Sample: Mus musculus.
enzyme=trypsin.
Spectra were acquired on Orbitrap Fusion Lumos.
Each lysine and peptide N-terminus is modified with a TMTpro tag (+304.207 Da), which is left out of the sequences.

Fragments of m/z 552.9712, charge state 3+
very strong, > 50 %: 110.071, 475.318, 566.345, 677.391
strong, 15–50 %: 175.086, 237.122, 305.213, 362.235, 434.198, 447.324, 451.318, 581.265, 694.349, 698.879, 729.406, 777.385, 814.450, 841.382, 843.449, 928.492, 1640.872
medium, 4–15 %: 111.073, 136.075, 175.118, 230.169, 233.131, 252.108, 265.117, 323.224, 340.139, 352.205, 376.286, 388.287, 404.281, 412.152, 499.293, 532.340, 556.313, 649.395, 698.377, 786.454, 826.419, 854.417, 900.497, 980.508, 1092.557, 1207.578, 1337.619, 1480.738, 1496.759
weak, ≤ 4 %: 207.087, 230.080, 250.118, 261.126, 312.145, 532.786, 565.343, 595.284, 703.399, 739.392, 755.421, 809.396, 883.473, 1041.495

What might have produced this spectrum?
GIW(ox)HNYDK [0.90]

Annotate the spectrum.
110.071 imm. H
111.073 imm. H isotope
136.075 imm. Y
252.108 int(HN)
305.213 cleaved tag
312.145 int(W(ox)H-CO)
340.139 int(W(ox)H)
362.235 b1
447.324 a2
451.318 y1
475.318 b2
566.345 y2
595.284 b7-NH3^2
649.395 a3
677.391 b3
729.406 y3
786.454 a4
814.450 b4
826.419 y4-NH3
843.449 y4
900.497 a5
928.492 b5
980.508 y5

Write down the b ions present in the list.
b1, b2, b3, b4 and b5.

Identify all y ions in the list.
y1, y2, y3, y4 and y5.

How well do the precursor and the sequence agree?
m/z (calc) = 552.9712; error = +0.1 ppm.